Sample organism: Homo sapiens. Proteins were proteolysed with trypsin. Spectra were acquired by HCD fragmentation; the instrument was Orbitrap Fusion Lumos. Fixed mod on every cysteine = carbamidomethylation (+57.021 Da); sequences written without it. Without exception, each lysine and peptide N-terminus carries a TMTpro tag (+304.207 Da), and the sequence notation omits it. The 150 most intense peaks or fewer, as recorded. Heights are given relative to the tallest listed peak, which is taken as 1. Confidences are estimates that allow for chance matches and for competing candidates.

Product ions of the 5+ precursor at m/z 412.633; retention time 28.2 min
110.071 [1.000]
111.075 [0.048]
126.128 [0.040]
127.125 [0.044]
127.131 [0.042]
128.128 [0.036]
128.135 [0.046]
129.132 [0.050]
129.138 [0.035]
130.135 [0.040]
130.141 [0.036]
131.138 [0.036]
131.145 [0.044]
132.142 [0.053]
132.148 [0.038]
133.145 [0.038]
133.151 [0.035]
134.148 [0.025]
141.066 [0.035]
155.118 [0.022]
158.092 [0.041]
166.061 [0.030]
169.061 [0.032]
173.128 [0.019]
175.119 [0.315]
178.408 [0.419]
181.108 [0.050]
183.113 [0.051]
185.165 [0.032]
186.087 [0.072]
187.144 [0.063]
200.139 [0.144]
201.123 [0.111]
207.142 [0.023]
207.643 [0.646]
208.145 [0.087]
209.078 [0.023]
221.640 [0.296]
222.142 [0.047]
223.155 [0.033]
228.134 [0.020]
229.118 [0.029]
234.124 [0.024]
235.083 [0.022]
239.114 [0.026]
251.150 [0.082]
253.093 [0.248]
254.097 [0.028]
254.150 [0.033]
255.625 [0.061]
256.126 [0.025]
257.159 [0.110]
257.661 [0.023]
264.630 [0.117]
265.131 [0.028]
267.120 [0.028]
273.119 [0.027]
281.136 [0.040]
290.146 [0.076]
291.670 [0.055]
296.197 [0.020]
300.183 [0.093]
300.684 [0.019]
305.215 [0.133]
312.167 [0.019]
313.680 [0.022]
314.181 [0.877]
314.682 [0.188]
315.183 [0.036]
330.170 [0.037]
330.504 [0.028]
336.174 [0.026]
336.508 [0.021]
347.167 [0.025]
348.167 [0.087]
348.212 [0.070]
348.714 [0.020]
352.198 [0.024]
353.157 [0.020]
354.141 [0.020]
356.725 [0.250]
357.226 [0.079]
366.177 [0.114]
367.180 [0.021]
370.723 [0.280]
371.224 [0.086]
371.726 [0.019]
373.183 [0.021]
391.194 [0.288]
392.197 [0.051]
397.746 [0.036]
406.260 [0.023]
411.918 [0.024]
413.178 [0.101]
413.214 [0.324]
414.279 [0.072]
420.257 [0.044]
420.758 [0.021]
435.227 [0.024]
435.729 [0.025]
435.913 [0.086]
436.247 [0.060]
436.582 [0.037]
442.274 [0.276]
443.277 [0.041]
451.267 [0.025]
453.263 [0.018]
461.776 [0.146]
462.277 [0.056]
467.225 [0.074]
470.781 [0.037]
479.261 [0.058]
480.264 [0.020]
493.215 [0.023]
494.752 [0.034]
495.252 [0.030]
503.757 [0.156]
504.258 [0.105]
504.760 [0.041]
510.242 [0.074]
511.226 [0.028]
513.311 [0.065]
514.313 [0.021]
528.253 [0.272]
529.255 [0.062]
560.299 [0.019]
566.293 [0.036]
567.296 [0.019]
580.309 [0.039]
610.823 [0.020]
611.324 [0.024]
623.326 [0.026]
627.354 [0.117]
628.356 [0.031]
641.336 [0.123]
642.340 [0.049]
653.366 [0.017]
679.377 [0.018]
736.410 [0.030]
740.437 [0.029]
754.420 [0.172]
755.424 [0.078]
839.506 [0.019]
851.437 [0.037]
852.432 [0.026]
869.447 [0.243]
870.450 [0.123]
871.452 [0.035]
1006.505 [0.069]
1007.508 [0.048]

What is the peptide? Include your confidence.
HANIVTLHDLIHTDR, probability 0.99

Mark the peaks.
110.07	H immonium
111.08	H immonium+i
126.13	tag reporter
127.13	tag reporter
127.13	tag reporter
128.13	tag reporter
128.14	tag reporter
129.13	tag reporter
129.14	tag reporter
130.14	tag reporter
130.14	tag reporter
131.14	tag reporter
131.15	tag reporter
132.14	tag reporter
132.15	tag reporter
133.15	tag reporter
133.15	tag reporter
134.15	tag reporter
158.09	y1-NH3
173.13	int. VT-CO
175.12	y1
183.11	int. VT-H2O
186.09	int. AN
200.14	int. NI-CO
201.12	int. VT
221.64	b1²⁺
222.14	b1²⁺+i
223.16	int. LH-CO
228.13	int. NI
229.12	int. DL
239.11	int. HT
251.15	int. LH
253.09	int. HD
254.10	int. HD+i
255.63	y4-H2O²⁺
256.13	y4-H2O²⁺+i
257.16	b2²⁺
257.66	b2²⁺+i
264.63	y4²⁺
265.13	y4²⁺+i
273.12	y2-NH3
290.15	y2
305.22	tag ion
312.17	y5-H2O²⁺
314.18	b3²⁺
314.68	b3²⁺+i
315.18	b3²⁺+2i
336.17	y8³⁺
336.51	y8³⁺+i
352.20	int. TLH
354.14	int. HTD
366.18	int. LHD
367.18	int. LHD+i
370.72	b4²⁺
371.22	b4²⁺+i
371.73	b4²⁺+2i
373.18	y3-H2O
391.19	y3
392.20	y3+i
414.28	a1
420.26	b5²⁺
420.76	b5²⁺+i
435.23	y7²⁺
435.73	y7²⁺+i
435.91	b9³⁺
436.25	b9³⁺+i
436.58	b9³⁺+2i
442.27	b1
443.28	b1+i
451.27	int. VTLH
461.78	b6-H2O²⁺
462.28	b6-H2O²⁺+i
467.23	int. TLHD
470.78	b6²⁺
479.26	int. LHDL
480.26	int. LHDL+i
494.75	y8-H2O²⁺
495.25	y8-H2O²⁺+i
503.76	y8²⁺
504.26	y8²⁺+i
504.76	y8²⁺+2i
510.24	y4-H2O
511.23	y4-NH3
513.31	b2
514.31	b2+i
528.25	y4
529.26	y4+i
560.30	y9²⁺
610.82	y10²⁺
611.32	y10²⁺+i
623.33	y5-H2O
627.35	b3
628.36	b3+i
641.34	y5
642.34	y5+i
653.37	b9²⁺
736.41	y6-H2O
740.44	b4
754.42	y6
755.42	y6+i
839.51	b5
851.44	y7-H2O
869.45	y7
870.45	y7+i
871.45	y7+2i
1006.51	y8
1007.51	y8+i

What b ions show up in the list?
b1, b2, b3, b4, b5, b6 and b9.

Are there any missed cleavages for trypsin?
It has none.

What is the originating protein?
Cyclin-dependent kinase 18 (CDK18, Q07002), residues 199 to 213.

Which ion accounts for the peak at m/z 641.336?
m/z 641.336 is identified as y5, representing the last 5 residues (IHTDR), charge 1+.